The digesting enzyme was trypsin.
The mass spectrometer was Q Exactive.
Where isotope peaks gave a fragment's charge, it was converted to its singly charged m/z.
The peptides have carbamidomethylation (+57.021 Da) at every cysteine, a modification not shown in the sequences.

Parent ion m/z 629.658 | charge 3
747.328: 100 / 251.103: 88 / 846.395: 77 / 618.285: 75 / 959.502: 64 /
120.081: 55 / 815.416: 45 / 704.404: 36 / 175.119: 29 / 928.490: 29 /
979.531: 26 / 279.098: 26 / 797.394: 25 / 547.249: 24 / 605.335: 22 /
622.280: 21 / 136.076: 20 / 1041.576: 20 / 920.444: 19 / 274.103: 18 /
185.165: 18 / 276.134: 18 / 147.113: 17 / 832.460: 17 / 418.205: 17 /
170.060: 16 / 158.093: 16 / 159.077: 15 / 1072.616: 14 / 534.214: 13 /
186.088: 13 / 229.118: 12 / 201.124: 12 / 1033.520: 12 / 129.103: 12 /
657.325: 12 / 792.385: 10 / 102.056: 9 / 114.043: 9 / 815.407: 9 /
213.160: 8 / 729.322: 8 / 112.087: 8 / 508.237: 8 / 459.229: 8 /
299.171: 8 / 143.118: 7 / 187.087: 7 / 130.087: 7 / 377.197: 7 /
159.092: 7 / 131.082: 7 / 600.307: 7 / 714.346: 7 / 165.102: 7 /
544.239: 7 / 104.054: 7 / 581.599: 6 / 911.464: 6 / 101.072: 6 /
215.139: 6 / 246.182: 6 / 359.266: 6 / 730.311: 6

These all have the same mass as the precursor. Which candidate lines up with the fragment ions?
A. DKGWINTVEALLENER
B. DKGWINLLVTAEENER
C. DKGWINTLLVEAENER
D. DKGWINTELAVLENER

Answer: C
Matches among the b and y ions: 6 for A, 6 for B, 9 for C and 6 for D.

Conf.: almost certain
Marked peaks:
102.056: imm(E)
112.087: imm(R-NH3)
158.093: y1-NH3
159.092: imm(W)
175.119: y1
418.205: y3
547.249: y4
618.285: y5
729.322: y6-H2O
747.328: y6
797.394: b7-H2O
815.407: b7
846.395: y7
911.464: b8-NH3
928.490: b8
1041.576: b9